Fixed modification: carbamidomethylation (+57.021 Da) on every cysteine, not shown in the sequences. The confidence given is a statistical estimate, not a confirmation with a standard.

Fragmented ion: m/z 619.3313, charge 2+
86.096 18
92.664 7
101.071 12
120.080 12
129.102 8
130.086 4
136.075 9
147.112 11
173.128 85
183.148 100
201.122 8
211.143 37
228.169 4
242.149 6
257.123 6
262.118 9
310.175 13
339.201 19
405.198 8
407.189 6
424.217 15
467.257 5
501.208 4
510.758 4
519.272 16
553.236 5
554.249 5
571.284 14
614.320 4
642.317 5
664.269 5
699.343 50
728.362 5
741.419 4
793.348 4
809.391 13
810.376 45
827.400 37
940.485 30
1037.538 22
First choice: SIPLQGAFNYK (99%)
Monoisotopic mass: 1236.6503 Da
Explained intensity: 90%
From protein: Prolactin-inducible protein (PIP, P12273)
Residues: 75-85
Organism: Homo sapiens
Cleavage: one end was not made by the enzyme
Residues whose order the peaks leave open: S1-I2
Identified fragments: 86.096 (imm. L/I); 101.071 (imm. Q); 120.080 (imm. F); 129.102 (y1-H2O+); 130.086 (y1-NH3+); 136.075 (imm. Y); 147.112 (y1+); 173.128 (a2+); 183.148 (IP-CO internal); 201.122 (b2+); 211.143 (IP internal); 242.149 (LQ internal); 257.123 (QGA internal); 262.118 (FN internal); 310.175 (y2+); 339.201 (PLQ internal); 407.189 (y3-NH3+); 424.217 (y3+); 467.257 (PLQGA internal); 510.758 (y9-NH3++); 519.272 (y9++); 571.284 (y4+); 642.317 (y5+); 699.343 (y6+); 810.376 (y7-NH3+); 827.400 (y7+); 940.485 (y8+); 1037.538 (y9+)

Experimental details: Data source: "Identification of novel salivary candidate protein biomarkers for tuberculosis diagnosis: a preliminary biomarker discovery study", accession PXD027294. The sample was prepared from Homo sapiens. The sample: material: saliva. Digestion protease: trypsin. The measurements used Q Exactive as the mass spectrometer and HCD for fragmentation.